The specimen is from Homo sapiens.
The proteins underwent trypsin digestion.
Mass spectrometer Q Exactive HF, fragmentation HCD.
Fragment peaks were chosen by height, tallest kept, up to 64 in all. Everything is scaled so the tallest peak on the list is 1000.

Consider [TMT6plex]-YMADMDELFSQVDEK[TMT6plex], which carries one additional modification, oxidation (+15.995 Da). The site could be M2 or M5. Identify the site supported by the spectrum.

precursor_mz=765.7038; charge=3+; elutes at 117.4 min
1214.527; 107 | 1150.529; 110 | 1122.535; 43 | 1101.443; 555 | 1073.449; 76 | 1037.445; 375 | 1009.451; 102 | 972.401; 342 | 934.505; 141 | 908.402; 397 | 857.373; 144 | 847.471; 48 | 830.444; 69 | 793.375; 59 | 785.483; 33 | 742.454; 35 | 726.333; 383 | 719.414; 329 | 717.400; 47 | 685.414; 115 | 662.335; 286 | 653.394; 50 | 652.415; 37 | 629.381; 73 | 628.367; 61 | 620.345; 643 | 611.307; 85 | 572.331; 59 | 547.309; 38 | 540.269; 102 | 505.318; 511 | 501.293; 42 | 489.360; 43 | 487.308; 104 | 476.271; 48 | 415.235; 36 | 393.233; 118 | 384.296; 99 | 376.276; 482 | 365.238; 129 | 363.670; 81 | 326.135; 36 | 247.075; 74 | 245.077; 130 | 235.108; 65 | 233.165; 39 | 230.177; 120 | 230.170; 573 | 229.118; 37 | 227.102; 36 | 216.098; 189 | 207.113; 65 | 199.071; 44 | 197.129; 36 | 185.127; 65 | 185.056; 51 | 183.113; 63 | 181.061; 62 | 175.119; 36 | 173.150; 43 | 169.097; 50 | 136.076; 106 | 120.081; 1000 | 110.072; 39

There is a fit between b2 at 540.269, b3 at 611.307 and b4 at 726.333 and M2, and none between b2 at 540.269, b3 at 611.307 and b4 at 726.333 and M5. The modified site is M2, giving [TMT6plex]-YM[Oxidation]ADMDELFSQVDEK[TMT6plex].

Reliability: 99%
Matched peaks: y1 376.28; y2 505.32; y3 620.35; y4 719.41; y5 847.47; y6 934.51; b1 393.23; b2 540.27; b3 611.31; b4 726.33; b5 857.37; b6 972.40; b7 1101.44; b8 1214.53; y2-H2O 487.31; y5-NH3 830.44; y5-H2O++ 415.24; b2-CH4SO 476.27; b3-CH4SO 547.31; b4-CH4SO 662.34; b5-CH4SO 793.38; b6-CH4SO 908.40; b7-CH4SO 1037.45; b8-CH4SO 1150.53; a1 365.24; a7 1073.45; internal-FS-CO 207.11; internal-SQ 216.10; internal-FS 235.11; internal-DE 245.08; internal-DM 247.08; immonium F 120.08; immonium Y 136.08; tag ion 230.17